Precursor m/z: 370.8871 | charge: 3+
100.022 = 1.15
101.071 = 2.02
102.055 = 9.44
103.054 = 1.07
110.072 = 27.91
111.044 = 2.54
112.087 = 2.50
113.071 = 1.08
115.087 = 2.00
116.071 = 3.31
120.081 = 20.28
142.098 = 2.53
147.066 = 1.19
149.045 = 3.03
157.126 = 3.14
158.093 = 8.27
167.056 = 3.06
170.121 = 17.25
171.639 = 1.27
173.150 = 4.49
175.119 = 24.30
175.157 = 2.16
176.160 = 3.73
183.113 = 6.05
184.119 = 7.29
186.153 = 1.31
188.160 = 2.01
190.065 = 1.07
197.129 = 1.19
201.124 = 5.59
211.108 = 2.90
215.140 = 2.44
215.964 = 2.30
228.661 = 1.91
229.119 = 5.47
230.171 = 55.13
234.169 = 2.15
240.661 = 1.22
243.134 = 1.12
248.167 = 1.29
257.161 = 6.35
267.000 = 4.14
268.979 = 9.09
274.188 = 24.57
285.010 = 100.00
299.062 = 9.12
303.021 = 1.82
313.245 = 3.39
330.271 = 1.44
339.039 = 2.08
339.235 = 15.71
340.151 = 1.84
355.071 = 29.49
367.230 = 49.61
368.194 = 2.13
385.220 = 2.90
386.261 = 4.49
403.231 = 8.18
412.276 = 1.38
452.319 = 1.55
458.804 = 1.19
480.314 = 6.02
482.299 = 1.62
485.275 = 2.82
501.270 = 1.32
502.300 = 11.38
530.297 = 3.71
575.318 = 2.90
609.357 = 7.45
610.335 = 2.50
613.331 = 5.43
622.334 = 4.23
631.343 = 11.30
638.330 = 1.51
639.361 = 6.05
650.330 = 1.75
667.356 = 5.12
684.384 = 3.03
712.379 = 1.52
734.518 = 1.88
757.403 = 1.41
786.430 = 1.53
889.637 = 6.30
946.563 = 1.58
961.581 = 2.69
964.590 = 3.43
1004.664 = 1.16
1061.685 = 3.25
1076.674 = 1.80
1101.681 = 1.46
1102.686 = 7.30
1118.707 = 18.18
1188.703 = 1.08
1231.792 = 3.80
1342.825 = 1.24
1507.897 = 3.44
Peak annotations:
  175.12 y1 +R
  274.19 y2 +V
  403.23 y3 +E
  502.30 y4 +V
  631.34 y5 +E
  367.23 b1 +(tmt)-H
  184.12 b1²⁺
  480.31 b2 +I
  240.66 b2²⁺
  609.36 b3 +E
  158.09 y1-NH3
  257.16 y2-NH3
  385.22 y3-H2O
  485.28 y4-NH3
  613.33 y5-H2O
  339.24 a1
  452.32 a2
  102.06 imm. E
  110.07 imm. H
  112.09 imm. R-NH3
  230.17 cleaved tag
Peptide candidates: {"(tmt)-HIEVEVR": "confident, 99%"}
Elemental formula: C46[13C]4H84N13[15N]O14
Monoisotopic mass: 1109.6396 Da
Error: -0.1 ppm
Intensity explained: 43%
Backbone bonds with an ion: 6 of 6
From protein: Nucleolar protein 11 (NOL11, Q9H8H0)
Species: Homo sapiens
Precursor neutral mass: 1109.639 Da
Order not fixed by the main ion series: none

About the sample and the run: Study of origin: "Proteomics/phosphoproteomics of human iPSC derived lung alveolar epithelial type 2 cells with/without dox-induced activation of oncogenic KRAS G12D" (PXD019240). In terms of species, the sample is from Homo sapiens. Sample details: strain: iPSC line with NKX2-1 GFP and SFTPC tdTomato reporters; material: iPSC-derived alveolar epithelial type 2 cells; genotype: doxycycline-inducible KRAS G12D in AAVS1; extract: whole proteome; tmt mix: doxycycline vs vehicle. The protease here was trypsin. Note that the instrument was Q Exactive HF-X. Note that fragments of known charge are reported as if singly charged.